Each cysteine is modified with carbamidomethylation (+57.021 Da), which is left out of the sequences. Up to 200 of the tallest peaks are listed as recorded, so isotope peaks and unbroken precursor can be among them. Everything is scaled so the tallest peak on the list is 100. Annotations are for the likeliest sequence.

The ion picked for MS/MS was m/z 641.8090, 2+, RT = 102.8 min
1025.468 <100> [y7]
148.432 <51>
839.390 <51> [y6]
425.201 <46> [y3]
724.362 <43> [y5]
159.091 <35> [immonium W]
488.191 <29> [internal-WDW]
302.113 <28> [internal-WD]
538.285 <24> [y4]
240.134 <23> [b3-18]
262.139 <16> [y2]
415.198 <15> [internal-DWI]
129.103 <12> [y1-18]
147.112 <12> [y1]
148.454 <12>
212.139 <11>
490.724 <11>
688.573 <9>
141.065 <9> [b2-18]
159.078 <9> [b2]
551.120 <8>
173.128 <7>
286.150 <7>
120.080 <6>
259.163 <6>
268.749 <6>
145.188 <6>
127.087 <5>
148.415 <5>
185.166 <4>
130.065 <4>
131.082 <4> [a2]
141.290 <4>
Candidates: {"GTVWDWIYDK": "confident"}
PTMs: none
Chemical formula: C62H83N13O17
Calculated mass: 1281.6030 Da
Matched intensity: 74%
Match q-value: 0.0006
From protein: Dynein heavy chain AAA 5 extension domain-containing protein (g.36600, A0A1B6GQ13)
Protein positions: 101-110

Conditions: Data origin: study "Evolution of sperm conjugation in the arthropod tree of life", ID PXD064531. Sample conditions: organism: Lepyronia quadrangularis; material: spermatostyles (pooled from several males); extract: SDS-PAGE gel slice, in-gel tryptic digest; fraction: gel slice 1. Protease used: trypsin. Instrument for these spectra: Orbitrap Fusion Lumos.